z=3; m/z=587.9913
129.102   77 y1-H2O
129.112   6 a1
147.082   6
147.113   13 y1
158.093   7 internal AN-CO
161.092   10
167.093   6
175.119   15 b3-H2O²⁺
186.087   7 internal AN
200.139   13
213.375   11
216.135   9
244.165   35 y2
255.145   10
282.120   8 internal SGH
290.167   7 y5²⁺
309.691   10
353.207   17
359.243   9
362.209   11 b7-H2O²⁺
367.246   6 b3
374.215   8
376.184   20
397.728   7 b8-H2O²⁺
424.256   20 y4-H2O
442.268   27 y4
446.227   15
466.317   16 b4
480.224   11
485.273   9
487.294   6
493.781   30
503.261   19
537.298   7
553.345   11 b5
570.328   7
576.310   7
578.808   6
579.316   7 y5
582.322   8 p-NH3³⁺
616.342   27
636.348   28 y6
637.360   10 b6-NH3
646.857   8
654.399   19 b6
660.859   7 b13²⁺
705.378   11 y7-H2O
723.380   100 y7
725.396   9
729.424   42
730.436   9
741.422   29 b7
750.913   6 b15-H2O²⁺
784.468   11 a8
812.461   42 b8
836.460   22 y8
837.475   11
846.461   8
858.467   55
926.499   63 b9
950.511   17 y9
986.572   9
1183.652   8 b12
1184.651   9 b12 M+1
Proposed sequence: RPIVSTSANISGHPTPK
Confidence in the match: near certain, 99%
Elemental formula: C76H128N24O24
Theoretical neutral mass: 1760.9533 Da
Precursor mass error: -0.7 ppm
Measured neutral mass: 1760.952 Da
Residues the ladder does not order: R1-I3, P14-T15

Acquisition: The sample analysed here came from Maribacter sp. MAR_2009_72. Sample details: strain: MAR_2009_72 (DSM 29384); material: cells; medium: HaHa_100V with 0.3 g/L casamino acids; treatment: galactose; dose: 2 g/L; time: harvest at OD600 0.25. The protein sample was treated with trypsin for digestion. The instrument in this experiment was Q Exactive HF; ions were fragmented by HCD.